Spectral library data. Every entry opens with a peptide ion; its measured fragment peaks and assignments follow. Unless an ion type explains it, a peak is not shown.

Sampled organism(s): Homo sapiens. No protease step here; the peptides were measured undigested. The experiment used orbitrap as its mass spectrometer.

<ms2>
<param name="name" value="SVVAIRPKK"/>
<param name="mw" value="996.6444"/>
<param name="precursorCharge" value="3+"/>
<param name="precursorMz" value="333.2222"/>
<msms>
  <ion mz="72.081" intensity="0.54" annotation="V immonium"/>
  <ion mz="84.081" intensity="0.13" annotation="K-NH3 immonium"/>
  <ion mz="86.097" intensity="0.08" annotation="L/I immonium"/>
  <ion mz="129.102" intensity="0.13" annotation="y1-H2O"/>
  <ion mz="130.086" intensity="0.08" annotation="y1-NH3"/>
  <ion mz="143.118" intensity="0.12" annotation="internal VA-CO"/>
  <ion mz="147.113" intensity="0.10" annotation="y1"/>
  <ion mz="159.113" intensity="1.00" annotation="a2"/>
  <ion mz="171.113" intensity="0.09" annotation="internal VA"/>
  <ion mz="187.108" intensity="0.15" annotation="b2"/>
  <ion mz="226.155" intensity="0.04" annotation="internal PK"/>
  <ion mz="321.227" intensity="0.03" annotation="y5^2"/>
  <ion mz="341.230" intensity="0.03" annotation="internal AIR"/>
  <ion mz="372.259" intensity="0.03" annotation="y3"/>
  <ion mz="440.299" intensity="0.05" annotation="internal VAIR"/>
  <ion mz="495.343" intensity="0.03" annotation="internal IRPK"/>
  <ion mz="528.365" intensity="0.06" annotation="y4"/>
  <ion mz="641.446" intensity="0.26" annotation="y5"/>
  <ion mz="695.459" intensity="0.04" annotation="y6-NH3"/>
  <ion mz="712.483" intensity="0.55" annotation="y6"/>
  <ion mz="811.557" intensity="0.55" annotation="y7"/>
</msms>
</ms2>
Estimated probability: 0.99

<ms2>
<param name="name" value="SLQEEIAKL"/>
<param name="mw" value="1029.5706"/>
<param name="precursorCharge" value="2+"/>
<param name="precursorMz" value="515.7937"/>
<msms>
  <ion mz="84.045" intensity="0.07" annotation="E-H2O immonium"/>
  <ion mz="84.082" intensity="0.08" annotation="K-NH3 immonium"/>
  <ion mz="86.097" intensity="0.36" annotation="L/I immonium"/>
  <ion mz="101.072" intensity="0.22" annotation="Q immonium"/>
  <ion mz="102.056" intensity="0.03" annotation="E immonium"/>
  <ion mz="132.102" intensity="0.06" annotation="y1"/>
  <ion mz="173.129" intensity="1.00" annotation="a2"/>
  <ion mz="200.139" intensity="0.13" annotation="internal AK"/>
  <ion mz="201.123" intensity="0.22" annotation="b2"/>
  <ion mz="241.081" intensity="0.04" annotation="internal EE-H2O"/>
  <ion mz="258.109" intensity="0.05" annotation="internal QE"/>
  <ion mz="259.091" intensity="0.03" annotation="internal EE"/>
  <ion mz="260.197" intensity="0.17" annotation="y2"/>
  <ion mz="329.182" intensity="0.03" annotation="b3"/>
  <ion mz="331.234" intensity="0.15" annotation="y3"/>
  <ion mz="354.166" intensity="0.03" annotation="internal EEI-H2O"/>
  <ion mz="372.177" intensity="0.03" annotation="internal EEI"/>
  <ion mz="387.152" intensity="0.07" annotation="internal QEE"/>
  <ion mz="443.214" intensity="0.02" annotation="internal EEIA"/>
  <ion mz="444.318" intensity="0.07" annotation="y4"/>
  <ion mz="500.233" intensity="0.05" annotation="internal LQEE"/>
  <ion mz="555.353" intensity="0.04" annotation="y5-H2O"/>
  <ion mz="573.360" intensity="0.07" annotation="y5"/>
  <ion mz="587.269" intensity="0.02" annotation="b5"/>
  <ion mz="684.394" intensity="0.03" annotation="y6-H2O"/>
  <ion mz="702.401" intensity="0.17" annotation="y6"/>
  <ion mz="812.444" intensity="0.31" annotation="y7-H2O"/>
  <ion mz="830.461" intensity="0.27" annotation="y7"/>
</msms>
</ms2>
Estimated probability: 0.99